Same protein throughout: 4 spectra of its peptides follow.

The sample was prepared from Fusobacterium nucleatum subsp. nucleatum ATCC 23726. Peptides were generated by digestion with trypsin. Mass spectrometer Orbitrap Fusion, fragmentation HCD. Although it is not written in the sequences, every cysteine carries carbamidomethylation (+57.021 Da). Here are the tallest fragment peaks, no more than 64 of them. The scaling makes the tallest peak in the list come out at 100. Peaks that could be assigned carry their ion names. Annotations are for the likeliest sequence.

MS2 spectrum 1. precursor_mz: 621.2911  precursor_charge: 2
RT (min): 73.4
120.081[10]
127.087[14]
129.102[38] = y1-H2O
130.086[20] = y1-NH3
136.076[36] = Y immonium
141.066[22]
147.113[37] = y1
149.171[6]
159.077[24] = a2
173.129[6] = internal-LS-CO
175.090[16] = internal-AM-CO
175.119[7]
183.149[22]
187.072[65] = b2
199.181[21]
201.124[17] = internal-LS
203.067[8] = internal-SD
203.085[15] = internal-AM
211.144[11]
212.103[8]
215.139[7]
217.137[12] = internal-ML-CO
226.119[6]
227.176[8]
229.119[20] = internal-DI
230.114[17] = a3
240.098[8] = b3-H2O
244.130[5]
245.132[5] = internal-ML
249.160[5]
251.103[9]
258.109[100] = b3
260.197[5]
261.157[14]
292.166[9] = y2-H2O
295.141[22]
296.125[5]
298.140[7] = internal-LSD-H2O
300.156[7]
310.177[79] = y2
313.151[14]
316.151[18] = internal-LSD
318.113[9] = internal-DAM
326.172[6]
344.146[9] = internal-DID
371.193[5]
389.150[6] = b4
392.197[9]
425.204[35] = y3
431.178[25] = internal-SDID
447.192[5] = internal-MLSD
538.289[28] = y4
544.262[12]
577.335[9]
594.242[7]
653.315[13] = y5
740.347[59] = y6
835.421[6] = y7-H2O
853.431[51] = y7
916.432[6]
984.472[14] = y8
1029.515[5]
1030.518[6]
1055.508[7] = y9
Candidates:
  ADAMLSDIDYK (almost certain, 99%)

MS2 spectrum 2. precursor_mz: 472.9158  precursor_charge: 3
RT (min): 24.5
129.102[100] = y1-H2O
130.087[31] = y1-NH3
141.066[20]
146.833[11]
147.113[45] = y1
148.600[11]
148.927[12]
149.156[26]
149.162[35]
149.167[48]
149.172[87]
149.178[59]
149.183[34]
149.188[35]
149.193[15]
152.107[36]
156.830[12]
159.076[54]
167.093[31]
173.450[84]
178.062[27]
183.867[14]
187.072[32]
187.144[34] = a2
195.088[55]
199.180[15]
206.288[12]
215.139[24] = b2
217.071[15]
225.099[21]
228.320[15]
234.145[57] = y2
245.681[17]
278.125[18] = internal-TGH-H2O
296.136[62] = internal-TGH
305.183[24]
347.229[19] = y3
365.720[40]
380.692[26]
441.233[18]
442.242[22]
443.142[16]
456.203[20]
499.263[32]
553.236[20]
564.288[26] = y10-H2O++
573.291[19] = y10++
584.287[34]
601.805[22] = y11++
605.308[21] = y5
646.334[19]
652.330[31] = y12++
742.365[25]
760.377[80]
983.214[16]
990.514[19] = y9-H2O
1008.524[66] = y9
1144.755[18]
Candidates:
  LTGHSSTKEELSK (almost certain, 99%)

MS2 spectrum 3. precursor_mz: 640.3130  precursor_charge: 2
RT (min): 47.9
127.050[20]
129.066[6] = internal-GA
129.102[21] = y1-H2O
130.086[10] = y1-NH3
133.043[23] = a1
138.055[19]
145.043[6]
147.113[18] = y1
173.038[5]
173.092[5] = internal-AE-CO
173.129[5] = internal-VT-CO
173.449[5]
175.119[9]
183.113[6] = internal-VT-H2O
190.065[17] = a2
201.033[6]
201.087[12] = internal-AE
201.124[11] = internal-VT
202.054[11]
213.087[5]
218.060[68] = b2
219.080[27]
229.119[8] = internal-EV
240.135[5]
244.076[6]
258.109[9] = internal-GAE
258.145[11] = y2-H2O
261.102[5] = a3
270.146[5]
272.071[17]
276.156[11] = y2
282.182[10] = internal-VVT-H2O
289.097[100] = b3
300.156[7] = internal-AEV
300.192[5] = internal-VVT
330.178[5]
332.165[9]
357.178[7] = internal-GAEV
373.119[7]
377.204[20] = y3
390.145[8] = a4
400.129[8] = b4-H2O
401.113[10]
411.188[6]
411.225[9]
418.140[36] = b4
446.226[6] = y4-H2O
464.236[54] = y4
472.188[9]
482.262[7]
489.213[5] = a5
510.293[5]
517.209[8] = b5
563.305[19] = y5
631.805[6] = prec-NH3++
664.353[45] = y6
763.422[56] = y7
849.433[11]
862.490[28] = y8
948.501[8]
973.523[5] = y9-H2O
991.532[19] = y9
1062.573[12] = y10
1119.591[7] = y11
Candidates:
  CGAEVVTVSTEK (almost certain, 99%)

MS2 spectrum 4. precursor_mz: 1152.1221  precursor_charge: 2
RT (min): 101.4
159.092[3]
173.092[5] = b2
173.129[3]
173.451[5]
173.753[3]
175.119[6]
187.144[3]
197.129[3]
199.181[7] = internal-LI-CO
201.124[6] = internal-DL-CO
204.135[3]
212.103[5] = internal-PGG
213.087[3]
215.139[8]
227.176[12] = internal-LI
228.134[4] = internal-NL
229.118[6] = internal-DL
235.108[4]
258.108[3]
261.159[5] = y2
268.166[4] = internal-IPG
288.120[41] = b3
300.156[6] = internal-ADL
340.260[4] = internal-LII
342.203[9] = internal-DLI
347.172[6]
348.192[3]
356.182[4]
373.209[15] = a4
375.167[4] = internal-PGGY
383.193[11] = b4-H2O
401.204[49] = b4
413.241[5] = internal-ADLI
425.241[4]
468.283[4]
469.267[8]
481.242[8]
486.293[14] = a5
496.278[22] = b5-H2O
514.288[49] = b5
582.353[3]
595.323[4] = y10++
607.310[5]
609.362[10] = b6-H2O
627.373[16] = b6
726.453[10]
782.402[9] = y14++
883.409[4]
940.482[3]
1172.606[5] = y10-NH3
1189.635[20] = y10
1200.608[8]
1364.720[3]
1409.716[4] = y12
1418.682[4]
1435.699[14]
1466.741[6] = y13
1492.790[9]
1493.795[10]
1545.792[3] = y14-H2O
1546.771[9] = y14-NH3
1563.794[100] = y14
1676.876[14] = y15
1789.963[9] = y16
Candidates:
  TADLIIIPGGYPGYVNLRENK (almost certain, 99%)

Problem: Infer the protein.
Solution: DJ-1 family protein (HMPREF0397_0950, D5RCL5).

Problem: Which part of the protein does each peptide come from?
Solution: CGAEVVTVSTEK (26-37), ADAMLSDIDYK (51-61), TADLIIIPGGYPGYVNLRENK (62-82), LTGHSSTKEELSK (119-131).

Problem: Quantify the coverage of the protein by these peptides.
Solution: They cover 57 of 182 residues (31%).